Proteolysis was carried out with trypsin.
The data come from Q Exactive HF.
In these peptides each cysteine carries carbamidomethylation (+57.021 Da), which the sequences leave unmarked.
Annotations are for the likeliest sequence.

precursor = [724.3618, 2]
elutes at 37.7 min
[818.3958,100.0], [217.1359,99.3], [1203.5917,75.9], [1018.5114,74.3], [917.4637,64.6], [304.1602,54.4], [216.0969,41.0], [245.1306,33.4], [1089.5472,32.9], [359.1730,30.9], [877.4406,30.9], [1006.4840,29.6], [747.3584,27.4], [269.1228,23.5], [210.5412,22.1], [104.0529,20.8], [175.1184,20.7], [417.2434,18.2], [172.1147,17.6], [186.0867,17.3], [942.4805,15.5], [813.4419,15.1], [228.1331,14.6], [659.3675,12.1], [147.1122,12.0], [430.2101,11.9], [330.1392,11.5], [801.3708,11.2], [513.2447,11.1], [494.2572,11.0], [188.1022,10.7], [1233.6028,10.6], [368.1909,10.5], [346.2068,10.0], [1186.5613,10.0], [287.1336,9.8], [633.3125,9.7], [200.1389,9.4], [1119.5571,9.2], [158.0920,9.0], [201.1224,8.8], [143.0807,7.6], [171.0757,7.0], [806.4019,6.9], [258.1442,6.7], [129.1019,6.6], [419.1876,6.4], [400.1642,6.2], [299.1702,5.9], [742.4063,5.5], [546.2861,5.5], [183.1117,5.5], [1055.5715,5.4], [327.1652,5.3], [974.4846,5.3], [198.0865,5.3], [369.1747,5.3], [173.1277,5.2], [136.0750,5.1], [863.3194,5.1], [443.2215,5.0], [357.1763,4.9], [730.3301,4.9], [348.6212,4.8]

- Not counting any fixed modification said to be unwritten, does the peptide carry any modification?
  No modification to report.

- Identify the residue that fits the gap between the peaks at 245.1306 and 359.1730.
  Subtraction gives 114.0424, which matches the residue mass of asparagine (N) (114.0429).

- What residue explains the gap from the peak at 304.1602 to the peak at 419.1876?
  The separation is 115.0274, consistent with aspartate (D) at residue mass 115.0269.

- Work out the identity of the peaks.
  imm(M)	104.0529
y1-NH3	158.0920
int(TV-CO)	173.1277
y1	175.1184
int(TV-H2O)	183.1117
int(NA)	186.0867
int(NT-CO)	188.1022
int(NT-H2O)	198.0865
int(IN-CO)	200.1389
int(TV)	201.1224
int(NT)	216.0969
a2	217.1359
int(IN)	228.1331
b2	245.1306
y2-NH3	287.1336
int(INA)	299.1702
y2	304.1602
b3	359.1730
y3	419.1876
b4	430.2101
b5-H2O	513.2447
y5	633.3125
y6-NH3	730.3301
y6	747.3584
y7-NH3	801.3708
y7	818.3958
y8	917.4637
y9	1018.5114
y10	1089.5472
y11-NH3	1186.5613
y11	1203.5917

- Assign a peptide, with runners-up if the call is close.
  MINATVANTIDER, 0.99

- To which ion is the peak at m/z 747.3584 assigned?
  The identity of the m/z 747.3584 peak is y6: the last 6 residues (NTIDER), charge 1+.

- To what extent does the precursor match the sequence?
  Against the calculated m/z of 724.3641, the error is -3.2 ppm.

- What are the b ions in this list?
  b2, b3 and b4.